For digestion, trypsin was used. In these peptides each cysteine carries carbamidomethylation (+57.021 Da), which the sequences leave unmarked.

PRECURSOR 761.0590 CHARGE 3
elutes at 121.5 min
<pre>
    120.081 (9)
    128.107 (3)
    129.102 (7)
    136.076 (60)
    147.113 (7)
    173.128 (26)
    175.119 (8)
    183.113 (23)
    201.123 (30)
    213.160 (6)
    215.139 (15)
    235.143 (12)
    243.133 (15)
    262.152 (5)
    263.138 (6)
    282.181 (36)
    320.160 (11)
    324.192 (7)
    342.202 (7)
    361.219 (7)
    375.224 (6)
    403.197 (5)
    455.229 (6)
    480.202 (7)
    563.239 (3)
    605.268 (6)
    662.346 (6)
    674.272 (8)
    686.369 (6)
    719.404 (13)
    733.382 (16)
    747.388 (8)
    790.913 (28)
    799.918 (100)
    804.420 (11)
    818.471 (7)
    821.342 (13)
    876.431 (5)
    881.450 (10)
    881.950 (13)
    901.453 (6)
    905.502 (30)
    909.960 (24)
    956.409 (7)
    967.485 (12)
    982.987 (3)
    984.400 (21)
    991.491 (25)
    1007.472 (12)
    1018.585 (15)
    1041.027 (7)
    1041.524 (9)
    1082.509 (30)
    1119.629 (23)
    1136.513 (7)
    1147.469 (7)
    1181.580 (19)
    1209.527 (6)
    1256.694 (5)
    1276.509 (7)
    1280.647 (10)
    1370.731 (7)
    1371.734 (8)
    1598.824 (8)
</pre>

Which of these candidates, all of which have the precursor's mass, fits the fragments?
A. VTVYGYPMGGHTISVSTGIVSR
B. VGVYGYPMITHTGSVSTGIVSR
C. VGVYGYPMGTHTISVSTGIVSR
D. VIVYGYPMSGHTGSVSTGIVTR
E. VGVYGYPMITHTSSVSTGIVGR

VTVYGYPMGGHTISVSTGIVSR, listed as A. Matches (b and y ions) = 17 for A, 6 for B, 9 for C, 2 for D and 1 for E.

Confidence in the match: 99%
Explained peaks: 175.119 y1; 262.152 y2; 361.219 y3; 719.404 y7; 818.471 y8; 905.502 y9; 1018.585 y10; 1119.629 y11; 1256.694 y12; 1370.731 y14; 1598.824 y16; 799.918 y16^2+; 881.450 y17^2+; 909.960 y18^2+; 991.491 y19^2+; 1041.027 y20^2+; 201.123 b2; 790.913 y16-H2O^2+; 901.453 y18-NH3^2+; 982.987 y19-NH3^2+; 183.113 b2-H2O; 282.181 b3-H2O; 1007.472 b10-H2O; 173.128 a2; 213.160 internal-IV; 215.139 internal-TI; 235.143 internal-VY-CO; 263.138 internal-VY; 320.160 internal-VYG; 480.202 internal-PMGGH; 136.076 imm(Y); 881.950 y17^2+ isotope; 1041.524 y20^2+ isotope; 1371.734 y14 isotope